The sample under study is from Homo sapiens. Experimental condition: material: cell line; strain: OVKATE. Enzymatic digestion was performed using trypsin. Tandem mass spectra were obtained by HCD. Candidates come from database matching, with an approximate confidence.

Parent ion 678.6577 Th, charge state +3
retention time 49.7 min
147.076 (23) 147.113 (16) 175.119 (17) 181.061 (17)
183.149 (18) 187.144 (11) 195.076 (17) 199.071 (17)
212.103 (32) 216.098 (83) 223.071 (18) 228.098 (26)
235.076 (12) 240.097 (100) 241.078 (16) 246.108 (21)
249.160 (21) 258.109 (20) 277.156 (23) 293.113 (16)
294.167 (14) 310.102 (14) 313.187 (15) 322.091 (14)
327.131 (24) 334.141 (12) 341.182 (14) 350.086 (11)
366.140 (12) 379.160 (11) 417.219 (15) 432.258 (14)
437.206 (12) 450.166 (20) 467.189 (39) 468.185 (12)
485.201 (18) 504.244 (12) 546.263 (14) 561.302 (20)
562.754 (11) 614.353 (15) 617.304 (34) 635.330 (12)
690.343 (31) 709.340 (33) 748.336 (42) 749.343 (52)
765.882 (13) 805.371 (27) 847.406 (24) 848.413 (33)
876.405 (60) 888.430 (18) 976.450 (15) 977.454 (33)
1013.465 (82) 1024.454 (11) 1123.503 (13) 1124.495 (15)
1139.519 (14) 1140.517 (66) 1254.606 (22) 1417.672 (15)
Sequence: EQSGTIYLQHADEEREK with an M+1 precursor
Estimated probability: 0.90
Chemical formula: C85H133N25O33; Monoisotopic mass: 2031.9498 Da; Intensity explained: 47%; Bond coverage: 11 of 16; Taxon: Homo sapiens; Observed mass: 2032.951 Da (M+1 peak); Order taken from the database: E1-Q2, S3-T5, L8-Q9, R15-E16
What each peak is: y1 at 147.113; y3 at 432.258; y4 at 561.302; y5 at 690.343; y6 at 805.371; y7 at 876.405; y8 at 1013.465; y10 at 1254.606; y11 at 1417.672; y11^2 at 709.340; y12^2 at 765.882; y15^2 at 888.430; b2 at 258.109; y9-NH3 at 1124.495; y9-NH3^2 at 562.754; b2-H2O at 240.097; b3-H2O at 327.131; b5-H2O at 485.201; internal QS at 216.098; internal SGT-H2O at 228.098; internal SGT at 246.108; internal IY-CO at 249.160; internal IY at 277.156